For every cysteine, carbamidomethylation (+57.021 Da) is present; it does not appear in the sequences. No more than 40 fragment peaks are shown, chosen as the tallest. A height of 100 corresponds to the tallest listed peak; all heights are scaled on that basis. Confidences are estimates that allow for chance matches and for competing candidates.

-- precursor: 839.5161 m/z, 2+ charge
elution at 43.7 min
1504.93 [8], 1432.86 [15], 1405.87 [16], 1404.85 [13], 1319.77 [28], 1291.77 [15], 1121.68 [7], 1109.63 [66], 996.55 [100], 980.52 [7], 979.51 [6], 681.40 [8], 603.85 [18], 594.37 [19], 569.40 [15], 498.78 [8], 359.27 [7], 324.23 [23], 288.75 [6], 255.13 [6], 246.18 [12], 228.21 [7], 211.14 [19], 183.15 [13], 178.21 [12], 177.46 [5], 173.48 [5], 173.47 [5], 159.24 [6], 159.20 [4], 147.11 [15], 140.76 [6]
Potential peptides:
- RNPLLSSIDLPLLVK	near certain
Molecular formula: C77H136N20O21
Calculated monoisotopic mass: 1677.0189 Da
Explained intensity: 85%
Cleavages seen: 8 of 14
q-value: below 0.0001
Source protein: Uncharacterized protein (Fjoh_3420, A5FEC9)
Protein positions: 261-275
Protein's organism: Flavobacterium johnsoniae
Ion assignments: 996.55 = b9; 1109.63 = b10; 1319.77 = b12; 324.23 = PLL internal; 211.14 = PL internal; 594.37 = b5; 603.85 = b11++; 1405.87 = a13 13C; 569.40 = y5; 1432.86 = b13; 147.11 = y1; 1291.77 = a12; 183.15 = PL-CO internal; 1404.85 = a13; 246.18 = y2; 498.78 = b9++; 681.40 = b6; 359.27 = y3; 980.52 = b9-NH3 13C; 979.51 = b9-NH3

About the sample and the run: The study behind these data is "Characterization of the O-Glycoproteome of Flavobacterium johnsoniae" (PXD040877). The sample was sourced from Flavobacterium johnsoniae UW101. Recorded for this sample: strain: UW101; extract: SDS-PAGE gel bands, trypsin digest. Protein cleavage by trypsin. Spectra were acquired on Orbitrap Fusion Lumos.